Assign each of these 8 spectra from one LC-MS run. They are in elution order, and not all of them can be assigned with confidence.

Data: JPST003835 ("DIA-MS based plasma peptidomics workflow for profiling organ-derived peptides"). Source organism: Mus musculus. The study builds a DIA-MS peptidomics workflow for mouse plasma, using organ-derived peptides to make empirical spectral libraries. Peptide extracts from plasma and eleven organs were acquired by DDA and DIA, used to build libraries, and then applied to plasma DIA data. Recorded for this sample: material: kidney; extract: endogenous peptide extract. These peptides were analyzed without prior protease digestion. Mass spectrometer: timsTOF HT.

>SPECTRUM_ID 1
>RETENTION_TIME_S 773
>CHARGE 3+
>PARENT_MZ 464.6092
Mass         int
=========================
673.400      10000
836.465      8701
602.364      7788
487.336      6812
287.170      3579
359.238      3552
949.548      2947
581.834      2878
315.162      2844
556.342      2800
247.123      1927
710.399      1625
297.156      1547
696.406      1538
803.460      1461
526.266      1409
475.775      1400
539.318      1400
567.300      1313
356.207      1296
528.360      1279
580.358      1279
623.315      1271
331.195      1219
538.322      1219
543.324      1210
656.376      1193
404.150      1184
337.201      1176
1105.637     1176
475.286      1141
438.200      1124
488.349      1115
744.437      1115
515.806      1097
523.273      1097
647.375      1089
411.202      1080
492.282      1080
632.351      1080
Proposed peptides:
1. KTGGVLYADKALR (probable, 90%)
Peaks accounted for: 359.238 -> y3 | 487.336 -> y4 | 602.364 -> y5 | 673.400 -> y6 | 337.201 -> y6^2+ | 836.465 -> y7 | 949.548 -> y8 | 475.286 -> y8^2+ | 1105.637 -> y10 | 581.834 -> y11^2+ | 632.351 -> y12^2+ | 287.170 -> b3 | 556.342 -> b6 | 656.376 -> y6-NH3 | 515.806 -> y9-H2O^2+ | 539.318 -> b6-NH3 | 696.406 -> precursor^2+

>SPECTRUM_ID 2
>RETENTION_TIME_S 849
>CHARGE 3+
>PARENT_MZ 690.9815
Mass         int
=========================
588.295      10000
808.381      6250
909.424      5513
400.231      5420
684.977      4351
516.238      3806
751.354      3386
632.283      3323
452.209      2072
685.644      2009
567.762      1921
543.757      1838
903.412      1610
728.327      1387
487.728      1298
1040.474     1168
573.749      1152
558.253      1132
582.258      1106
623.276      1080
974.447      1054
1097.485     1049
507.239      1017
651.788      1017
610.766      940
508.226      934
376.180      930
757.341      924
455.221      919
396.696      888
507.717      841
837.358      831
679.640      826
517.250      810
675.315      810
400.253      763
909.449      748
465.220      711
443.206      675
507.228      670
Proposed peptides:
1. MGTNRGASQAGMTGYGMPRQ (probable, 90%)
Peaks accounted for: 400.231 -> y3 | 588.295 -> y5 | 751.354 -> y6 | 376.180 -> y6^2+ | 808.381 -> y7 | 909.424 -> y8 | 455.221 -> y8^2+ | 1040.474 -> y9 | 1097.485 -> y10 | 903.412 -> b9 | 452.209 -> b9^2+ | 974.447 -> b10 | 487.728 -> b10^2+ | 516.238 -> b11^2+ | 632.283 -> b13^2+ | 757.341 -> b8-H2O | 443.206 -> b9-H2O^2+ | 507.228 -> b11-H2O^2+ | 507.717 -> b11-NH3^2+ | 623.276 -> b13-H2O^2+ | 651.788 -> b14-H2O^2+ | 684.977 -> precursor-H2O^3+

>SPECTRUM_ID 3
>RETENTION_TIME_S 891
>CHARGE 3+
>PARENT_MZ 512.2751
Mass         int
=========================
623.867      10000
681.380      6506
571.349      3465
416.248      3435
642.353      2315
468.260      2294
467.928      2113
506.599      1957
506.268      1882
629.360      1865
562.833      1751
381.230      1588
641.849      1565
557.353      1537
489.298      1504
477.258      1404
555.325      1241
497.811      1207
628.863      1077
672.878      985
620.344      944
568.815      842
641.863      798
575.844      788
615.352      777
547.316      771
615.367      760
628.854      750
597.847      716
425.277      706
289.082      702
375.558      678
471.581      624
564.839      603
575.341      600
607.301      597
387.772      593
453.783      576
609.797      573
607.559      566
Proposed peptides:
1. [Acetyl]-MDPKDRKKIQFS (probable, 90%)
Peaks accounted for: 453.783 -> y7^2+ | 575.341 -> y9^2+ | 623.867 -> y10^2+ | 416.248 -> y10^3+ | 681.380 -> y11^2+ | 289.082 -> b2 | 641.849 -> b10^2+ | 615.352 -> y10-NH3^2+ | 568.815 -> b9-H2O^2+ | 506.268 -> precursor-H2O^3+ | 506.599 -> precursor-NH3^3+ | 575.844 -> y9^2+ iso1 | 642.353 -> b10^2+ iso1

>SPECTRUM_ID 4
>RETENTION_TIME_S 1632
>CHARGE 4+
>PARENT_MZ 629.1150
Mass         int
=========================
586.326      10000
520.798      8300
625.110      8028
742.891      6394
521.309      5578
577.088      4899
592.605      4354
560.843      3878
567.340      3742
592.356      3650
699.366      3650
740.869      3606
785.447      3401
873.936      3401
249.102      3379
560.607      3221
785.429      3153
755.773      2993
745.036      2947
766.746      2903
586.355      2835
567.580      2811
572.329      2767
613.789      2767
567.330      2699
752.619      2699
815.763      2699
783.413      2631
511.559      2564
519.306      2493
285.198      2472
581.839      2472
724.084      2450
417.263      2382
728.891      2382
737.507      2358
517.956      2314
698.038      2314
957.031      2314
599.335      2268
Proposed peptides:
1. RLPRPPPPEMPESLKKKLGLTE (uncertain, 60%)
Peaks accounted for: 249.102 -> y2 | 520.798 -> b9^2+ | 586.326 -> b10^2+ | 699.366 -> b12^2+ | 742.891 -> b13^2+ | 755.773 -> b20^3+ | 728.891 -> y13-NH3^2+

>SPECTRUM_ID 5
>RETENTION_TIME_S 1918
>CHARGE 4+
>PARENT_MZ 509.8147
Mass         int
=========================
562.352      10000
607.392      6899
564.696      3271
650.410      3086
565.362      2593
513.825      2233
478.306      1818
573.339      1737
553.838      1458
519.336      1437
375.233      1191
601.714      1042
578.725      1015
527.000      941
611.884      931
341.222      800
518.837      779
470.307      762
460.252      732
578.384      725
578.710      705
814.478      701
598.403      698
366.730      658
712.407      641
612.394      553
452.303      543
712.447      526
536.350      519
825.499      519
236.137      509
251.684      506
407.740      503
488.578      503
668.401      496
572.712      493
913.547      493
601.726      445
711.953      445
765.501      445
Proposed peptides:
1. SEKIRVTVPALLRLTPRS (secure, 99%)
Peaks accounted for: 460.252 -> y4 | 573.339 -> y5 | 478.306 -> y8^2+ | 513.825 -> y9^2+ | 562.352 -> y10^2+ | 375.233 -> y10^3+ | 611.884 -> y11^2+ | 711.953 -> y13^2+ | 527.000 -> y14^3+ | 564.696 -> y15^3+ | 607.392 -> y16^3+ | 650.410 -> y17^3+ | 814.478 -> b7 | 407.740 -> b7^2+ | 913.547 -> b8 | 712.407 -> y6-NH3 | 825.499 -> y7-NH3 | 553.838 -> y10-NH3^2+ | 470.307 -> internal-IRVT

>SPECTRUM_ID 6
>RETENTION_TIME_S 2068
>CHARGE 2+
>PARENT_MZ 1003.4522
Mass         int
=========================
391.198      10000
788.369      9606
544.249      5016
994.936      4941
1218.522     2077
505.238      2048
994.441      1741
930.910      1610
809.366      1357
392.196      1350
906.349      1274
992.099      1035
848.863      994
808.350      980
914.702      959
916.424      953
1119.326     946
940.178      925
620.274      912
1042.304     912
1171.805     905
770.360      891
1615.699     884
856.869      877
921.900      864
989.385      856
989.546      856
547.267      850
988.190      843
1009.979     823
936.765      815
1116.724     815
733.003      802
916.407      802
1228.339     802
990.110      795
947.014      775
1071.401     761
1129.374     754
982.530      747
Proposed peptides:
1. RDTGNPFPDSGELDNPFQ (probable, 90%)
Peaks accounted for: 391.198 -> y3 | 505.238 -> y4 | 620.274 -> y5 | 1218.522 -> y11 | 544.249 -> b5 | 788.369 -> b7 | 1615.699 -> b15 | 808.350 -> b15^2+ | 856.869 -> b16^2+ | 770.360 -> b7-H2O | 921.900 -> b17-NH3^2+ | 994.441 -> precursor-H2O^2+ | 994.936 -> precursor-NH3^2+

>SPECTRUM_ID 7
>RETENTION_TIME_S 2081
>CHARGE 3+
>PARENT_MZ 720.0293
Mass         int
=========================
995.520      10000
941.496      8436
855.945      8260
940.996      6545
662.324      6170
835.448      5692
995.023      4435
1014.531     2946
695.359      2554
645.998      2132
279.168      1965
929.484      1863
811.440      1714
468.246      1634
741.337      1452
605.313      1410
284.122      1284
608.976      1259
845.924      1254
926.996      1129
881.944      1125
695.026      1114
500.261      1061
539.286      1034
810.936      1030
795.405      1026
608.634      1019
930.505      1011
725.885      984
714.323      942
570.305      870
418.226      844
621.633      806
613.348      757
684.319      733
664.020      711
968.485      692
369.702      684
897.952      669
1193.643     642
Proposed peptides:
1. PADLASEGPKLEDPPAPHLFG (probable, 90%)
Peaks accounted for: 570.305 -> y5 | 369.702 -> y7^2+ | 835.448 -> y8 | 418.226 -> y8^2+ | 845.924 -> y16^2+ | 284.122 -> b3 | 468.246 -> b5 | 684.319 -> b7 | 741.337 -> b8 | 662.324 -> b13^2+ | 968.485 -> b19^2+ | 929.484 -> y18-NH3^2+ | 500.261 -> internal-PPAPH | 613.348 -> internal-PPAPHL

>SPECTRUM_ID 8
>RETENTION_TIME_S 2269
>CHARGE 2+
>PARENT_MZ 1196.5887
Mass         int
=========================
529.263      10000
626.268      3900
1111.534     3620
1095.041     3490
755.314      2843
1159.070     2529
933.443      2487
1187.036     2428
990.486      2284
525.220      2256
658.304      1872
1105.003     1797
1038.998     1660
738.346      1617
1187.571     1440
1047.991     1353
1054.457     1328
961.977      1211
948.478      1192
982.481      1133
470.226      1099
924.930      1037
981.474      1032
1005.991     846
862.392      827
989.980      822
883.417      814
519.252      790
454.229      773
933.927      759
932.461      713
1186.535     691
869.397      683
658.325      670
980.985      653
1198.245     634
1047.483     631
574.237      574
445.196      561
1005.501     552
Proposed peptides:
1. GLPDSPGNPLPDKELGFEPDIQG (secure, 99%)
Peaks accounted for: 529.263 -> y5 | 658.304 -> y6 | 862.392 -> y8 | 961.977 -> y18^2+ | 1005.501 -> y19^2+ | 1111.534 -> y21^2+ | 470.226 -> b5 | 738.346 -> b8 | 948.478 -> b10 | 932.461 -> b18^2+ | 980.985 -> b19^2+ | 1095.041 -> b21^2+ | 1159.070 -> b22^2+ | 1187.571 -> precursor-H2O^2+ | 454.229 -> internal-PDIQ